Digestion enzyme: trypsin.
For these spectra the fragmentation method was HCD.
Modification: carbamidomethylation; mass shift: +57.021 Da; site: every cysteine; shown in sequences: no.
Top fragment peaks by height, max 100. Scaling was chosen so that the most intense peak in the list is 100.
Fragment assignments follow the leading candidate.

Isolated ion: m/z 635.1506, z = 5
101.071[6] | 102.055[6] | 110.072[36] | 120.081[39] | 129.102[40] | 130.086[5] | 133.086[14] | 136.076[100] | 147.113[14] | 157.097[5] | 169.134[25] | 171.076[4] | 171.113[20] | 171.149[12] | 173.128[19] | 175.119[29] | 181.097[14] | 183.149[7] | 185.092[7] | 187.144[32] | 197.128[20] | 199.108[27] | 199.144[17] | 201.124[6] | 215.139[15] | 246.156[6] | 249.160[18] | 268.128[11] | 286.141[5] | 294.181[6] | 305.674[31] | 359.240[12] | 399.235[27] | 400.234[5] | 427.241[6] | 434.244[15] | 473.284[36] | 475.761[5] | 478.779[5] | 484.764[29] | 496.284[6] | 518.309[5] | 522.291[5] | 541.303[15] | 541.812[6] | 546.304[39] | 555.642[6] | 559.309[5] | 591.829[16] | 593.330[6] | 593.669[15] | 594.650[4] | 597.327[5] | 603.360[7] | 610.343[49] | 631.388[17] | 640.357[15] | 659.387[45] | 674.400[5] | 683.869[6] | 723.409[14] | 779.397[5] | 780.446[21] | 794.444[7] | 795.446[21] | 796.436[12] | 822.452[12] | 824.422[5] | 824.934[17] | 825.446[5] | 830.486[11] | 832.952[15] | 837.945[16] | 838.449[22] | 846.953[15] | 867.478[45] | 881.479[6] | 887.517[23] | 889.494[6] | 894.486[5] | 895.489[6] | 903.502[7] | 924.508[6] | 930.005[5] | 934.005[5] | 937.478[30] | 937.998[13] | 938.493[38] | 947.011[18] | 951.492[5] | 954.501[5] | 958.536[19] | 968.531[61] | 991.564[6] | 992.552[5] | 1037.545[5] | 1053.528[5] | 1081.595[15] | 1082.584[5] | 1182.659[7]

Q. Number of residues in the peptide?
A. 27 residues.

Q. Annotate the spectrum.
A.
- 101.071: Q immonium
- 102.055: E immonium
- 110.072: H immonium
- 120.081: F immonium
- 136.076: Y immonium
- 157.097: internal SP-CO
- 171.113: internal GL
- 173.128: internal LS-CO
- 175.119: y1
- 181.097: internal PT-H2O
- 185.092: internal SP
- 187.144: internal TL-CO
- 197.128: internal TL-H2O
- 199.108: internal PT
- 201.124: internal LS
- 215.139: internal TL
- 246.156: y2
- 268.128: internal SPT-H2O
- 286.141: internal SPT
- 305.674: y5(2+)
- 359.240: y3
- 399.235: b3
- 427.241: y12(3+)
- 434.244: y8(2+)
- 473.284: y4
- 475.761: y9-H2O(2+)
- 484.764: y9(2+)
- 518.309: a4
- 541.303: y10(2+)
- 546.304: b4
- 591.829: y11(2+)
- 610.343: y5
- 631.388: a5
- 640.357: y12(2+)
- 659.387: b5
- 683.869: y13(2+)
- 723.409: b11-H2O(2+)
- 780.446: y7
- 796.436: b12(2+)
- 822.452: b6
- 837.945: b13-H2O(2+)
- 838.449: y22(3+)
- 846.953: b13(2+)
- 867.478: y8
- 894.486: b14-H2O(2+)
- 903.502: b14(2+)
- 937.478: b7
- 937.998: b15-H2O(2+)
- 938.493: b24(3+)
- 947.011: b15(2+)
- 951.492: y9-NH3
- 968.531: y9
- 1037.545: b17-NH3(2+)
- 1081.595: y10
- 1182.659: y11

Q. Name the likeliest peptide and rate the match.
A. RLEFLYDKLREQTLSPTITSGLHNIAR
Posterior probability: 99%

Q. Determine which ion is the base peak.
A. m/z 136.076 is labelled Y immonium, which refers to the immonium ion of tyrosine.

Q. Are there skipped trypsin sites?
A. The enzyme failed to cut after R1, K8 and R10, giving a count of 3.

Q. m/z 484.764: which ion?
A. You are looking at y9(2+) at m/z 484.764, which corresponds to the last 9 residues (TSGLHNIAR), charge 2+.

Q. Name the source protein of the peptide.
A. Protein transport protein Sec31A (SEC31A, O94979), residues 1149 to 1175.